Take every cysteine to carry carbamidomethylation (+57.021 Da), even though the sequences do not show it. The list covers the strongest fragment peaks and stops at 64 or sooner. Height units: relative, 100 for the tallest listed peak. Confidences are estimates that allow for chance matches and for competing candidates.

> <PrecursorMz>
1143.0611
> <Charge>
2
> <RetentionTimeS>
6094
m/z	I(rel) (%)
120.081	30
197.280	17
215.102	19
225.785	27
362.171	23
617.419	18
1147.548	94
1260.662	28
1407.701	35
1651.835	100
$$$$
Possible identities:
1) DVFANSPFFITAEEAGTLEAR (confidence 90%)
Molecular formula: C103H153N25O34 | Precursor mass error: +2.8 ppm | Explained intensity: 84% | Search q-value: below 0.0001 | Observed mass: 2284.108 Da
Matched peaks: 120.081: F immonium, 215.102: b2, 362.171: b3, 1147.548: y11, 1260.662: y12, 1407.701: y13, 1651.835: y15

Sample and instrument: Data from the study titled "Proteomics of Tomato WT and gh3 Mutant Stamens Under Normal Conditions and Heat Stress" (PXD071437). The analysed material came from Solanum lycopersicum. The sample: strain: Micro-Tom; material: stamens from 10 mm floral buds. Cleavage enzyme: trypsin. The data come from Q Exactive.